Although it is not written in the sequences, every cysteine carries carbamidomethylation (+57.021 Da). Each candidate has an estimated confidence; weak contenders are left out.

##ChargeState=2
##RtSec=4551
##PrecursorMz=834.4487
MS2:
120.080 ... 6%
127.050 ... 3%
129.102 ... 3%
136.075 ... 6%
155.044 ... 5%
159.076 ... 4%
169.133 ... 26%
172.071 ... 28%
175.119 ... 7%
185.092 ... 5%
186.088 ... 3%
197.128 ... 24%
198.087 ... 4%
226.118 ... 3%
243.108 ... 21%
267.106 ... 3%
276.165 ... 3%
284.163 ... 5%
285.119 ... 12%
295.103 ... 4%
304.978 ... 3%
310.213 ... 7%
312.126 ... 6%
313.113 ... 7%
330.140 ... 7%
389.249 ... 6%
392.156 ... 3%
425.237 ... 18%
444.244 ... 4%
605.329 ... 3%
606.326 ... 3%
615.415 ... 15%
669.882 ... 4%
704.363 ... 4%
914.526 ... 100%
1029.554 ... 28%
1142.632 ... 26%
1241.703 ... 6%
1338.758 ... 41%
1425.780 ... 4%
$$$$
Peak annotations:
y1	175.119
y2	276.165
y3	389.249
y5	615.415
y8	914.526
y9	1029.554
y10	1142.632
y11	1241.703
y12	1338.758
y12^2	669.882
y13	1425.780
b2	172.071
b3	243.108
b4	330.140
b2-NH3	155.044
b4-H2O	312.126
b4-NH3	313.113
int. AS	159.076
int. PV-CO	169.133
int. SP	185.092
int. NA	186.088
int. PV	197.128
int. PVL	310.213
int. PVLD	425.237
Candidate peptides: {"GNASPVLDPSDLILTR": "high"}
Mods: none
Molecular formula: C72H122N20O25
Theoretical neutral mass: 1666.8890 Da
Source protein: GPN-loop GTPase 1 (Gpn1, Q8VCE2)
Location: 311-326
Protein's organism: Mus musculus
Order taken from the database: G1-N2, P9-D11

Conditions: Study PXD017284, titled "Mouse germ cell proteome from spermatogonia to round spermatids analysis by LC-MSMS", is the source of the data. The sample is from Mus musculus. Experimental condition: material: male germ cells; fraction: fraction 3. Proteins were proteolysed with trypsin. The peptide ions were fragmented by HCD; the mass spectrometer was Q Exactive HF.